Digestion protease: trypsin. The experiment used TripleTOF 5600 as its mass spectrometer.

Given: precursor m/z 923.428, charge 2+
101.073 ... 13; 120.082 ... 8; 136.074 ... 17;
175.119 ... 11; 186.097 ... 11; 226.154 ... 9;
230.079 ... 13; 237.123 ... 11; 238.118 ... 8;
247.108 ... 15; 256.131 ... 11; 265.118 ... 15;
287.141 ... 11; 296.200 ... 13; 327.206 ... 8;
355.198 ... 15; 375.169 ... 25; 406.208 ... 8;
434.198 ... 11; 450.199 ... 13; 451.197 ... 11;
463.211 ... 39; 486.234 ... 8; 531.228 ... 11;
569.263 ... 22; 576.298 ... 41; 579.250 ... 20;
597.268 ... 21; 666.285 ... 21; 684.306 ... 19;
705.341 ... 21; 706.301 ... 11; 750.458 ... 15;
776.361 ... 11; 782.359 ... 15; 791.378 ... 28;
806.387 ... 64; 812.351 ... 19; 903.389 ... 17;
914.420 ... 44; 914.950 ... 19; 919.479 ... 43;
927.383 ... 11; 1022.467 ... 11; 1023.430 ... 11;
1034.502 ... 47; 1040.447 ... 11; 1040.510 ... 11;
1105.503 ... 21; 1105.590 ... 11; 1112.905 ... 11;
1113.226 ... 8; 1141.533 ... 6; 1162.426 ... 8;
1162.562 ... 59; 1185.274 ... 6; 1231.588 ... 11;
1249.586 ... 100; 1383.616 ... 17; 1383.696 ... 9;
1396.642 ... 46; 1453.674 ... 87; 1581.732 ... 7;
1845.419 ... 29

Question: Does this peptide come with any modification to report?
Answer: Yes, namely carbamidomethylation on C14.

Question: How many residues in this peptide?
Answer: It has 16 residues.

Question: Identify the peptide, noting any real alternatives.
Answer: YTQGFSGADITEIC[+57.0215]QR
How sure: 99%

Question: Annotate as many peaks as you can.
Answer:
  1249.586 y11
  1453.674 y13
  806.387 y6
  1162.562 y10
  1034.502 y8
  1396.642 y12
  914.420 p-H2O 2+
  919.479 y7
  576.298 y4
  463.211 y3
  791.378 y14 2+
  375.169 b3-H2O
  597.268 b5
  666.285 b6-H2O
  705.341 y5
  579.250 b5-H2O
  812.351 b8
  684.306 b6
  1383.616 b13
  136.074 immonium Y
  247.108 b2-H2O
  265.118 b2
  782.359 y14-H2O 2+
  450.199 b4
  1231.588 y11-H2O
  927.383 b9
  175.119 y1
  237.123 a2
  531.228 int(EIC[+57.0215]Q)
  1022.467 b10-H2O
  1023.430 b10-NH3
  120.082 immonium F
  1581.732 y14
  1141.533 b11

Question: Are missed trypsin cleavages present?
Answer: None.

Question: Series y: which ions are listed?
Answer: y1, y3, y4, y5, y6, y7, y8, y10, y11, y12, y13 and y14.

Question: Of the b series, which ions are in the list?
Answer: b2, b4, b5, b6, b8, b9, b11 and b13.